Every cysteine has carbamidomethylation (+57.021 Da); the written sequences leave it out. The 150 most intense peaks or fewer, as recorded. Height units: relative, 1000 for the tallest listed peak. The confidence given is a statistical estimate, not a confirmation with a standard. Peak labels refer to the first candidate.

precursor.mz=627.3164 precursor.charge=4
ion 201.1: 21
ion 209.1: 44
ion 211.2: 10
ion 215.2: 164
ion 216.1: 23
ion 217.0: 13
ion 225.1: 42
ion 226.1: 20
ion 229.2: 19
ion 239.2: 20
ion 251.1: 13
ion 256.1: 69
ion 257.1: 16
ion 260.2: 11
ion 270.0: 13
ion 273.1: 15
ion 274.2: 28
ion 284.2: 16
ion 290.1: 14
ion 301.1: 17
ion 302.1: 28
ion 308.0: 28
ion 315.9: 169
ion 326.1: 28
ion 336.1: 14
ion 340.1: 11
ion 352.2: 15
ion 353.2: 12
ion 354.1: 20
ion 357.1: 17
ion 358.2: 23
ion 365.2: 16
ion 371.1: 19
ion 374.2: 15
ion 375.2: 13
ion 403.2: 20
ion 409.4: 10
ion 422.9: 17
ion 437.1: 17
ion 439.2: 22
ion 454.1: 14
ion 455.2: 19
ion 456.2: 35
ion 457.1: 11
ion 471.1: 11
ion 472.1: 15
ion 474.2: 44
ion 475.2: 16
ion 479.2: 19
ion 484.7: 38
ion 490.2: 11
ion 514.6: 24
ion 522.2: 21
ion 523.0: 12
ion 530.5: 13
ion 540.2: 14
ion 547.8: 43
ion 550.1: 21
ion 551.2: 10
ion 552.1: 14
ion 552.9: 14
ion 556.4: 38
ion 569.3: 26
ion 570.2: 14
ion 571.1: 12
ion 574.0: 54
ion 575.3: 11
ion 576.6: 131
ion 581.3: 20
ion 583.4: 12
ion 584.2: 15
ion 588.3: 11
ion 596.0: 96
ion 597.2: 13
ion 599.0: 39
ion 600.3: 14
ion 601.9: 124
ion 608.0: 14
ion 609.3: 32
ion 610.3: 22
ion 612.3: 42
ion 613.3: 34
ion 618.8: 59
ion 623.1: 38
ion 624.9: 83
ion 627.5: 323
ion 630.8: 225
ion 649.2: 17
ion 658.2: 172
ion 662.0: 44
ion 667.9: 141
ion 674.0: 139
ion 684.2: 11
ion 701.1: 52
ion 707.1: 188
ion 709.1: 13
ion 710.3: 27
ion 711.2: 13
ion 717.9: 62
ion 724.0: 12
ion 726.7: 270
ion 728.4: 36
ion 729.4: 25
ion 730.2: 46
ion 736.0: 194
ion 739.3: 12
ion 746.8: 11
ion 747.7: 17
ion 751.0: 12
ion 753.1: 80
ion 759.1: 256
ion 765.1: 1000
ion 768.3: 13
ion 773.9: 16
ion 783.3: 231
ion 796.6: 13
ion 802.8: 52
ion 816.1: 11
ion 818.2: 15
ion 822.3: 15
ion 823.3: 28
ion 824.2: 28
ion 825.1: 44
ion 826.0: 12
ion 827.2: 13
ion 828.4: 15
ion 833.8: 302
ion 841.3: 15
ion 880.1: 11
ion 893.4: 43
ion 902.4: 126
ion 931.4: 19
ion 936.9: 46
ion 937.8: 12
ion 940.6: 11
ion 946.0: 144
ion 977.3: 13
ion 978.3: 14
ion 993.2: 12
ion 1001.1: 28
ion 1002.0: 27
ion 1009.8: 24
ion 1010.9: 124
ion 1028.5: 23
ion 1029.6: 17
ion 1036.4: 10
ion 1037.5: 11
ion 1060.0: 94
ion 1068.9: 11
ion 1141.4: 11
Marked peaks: 474.2 = y4, 315.9 = y5^2, 576.6 = y10^2, 658.2 = y11^2, 726.7 = y12^2, 783.3 = y13^2, 833.8 = y14^2, 902.4 = y15^2, 601.9 = y15^3, 630.8 = y16^3, 674.0 = y17^3, 1060.0 = y18^2, 736.0 = y19^3, 765.1 = y20^3, 215.2 = b2, 302.1 = b3, 456.2 = y4-18, 728.4 = y6-17, 274.2 = a3, 707.1 = b13^2 or y18^3, 457.1 = y4-18 13C, 475.2 = y4 13C
Putative peptide: TLSSVESHTIHYGHIVDRPSDR (99%)
PTMs: none | Formula: C107H168N34O36 | Monoisotopic mass: 2505.2360 Da | Backbone bonds with an ion: 13 of 21 | Protein: tRNA modification GTPase MnmE (mnmE, P25811) | Position in protein: 41-62 | Taxon: Bacillus subtilis | Observed mass: 2505.236 Da | Order taken from the database: T1-L2, G13-D17, P19-R22

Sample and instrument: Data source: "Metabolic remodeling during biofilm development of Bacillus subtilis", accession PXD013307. The sample analysed here came from Bacillus subtilis subsp. subtilis NCIB 3610 = ATCC 6051 = DSM 10. Sample details: strain: NCIB 3610; material: pellicle biofilm cells; time: 32 h. Cleavage enzyme: trypsin. Ion dissociation was performed by HCD. Expect fragment mass errors of up to 0.5 m/z.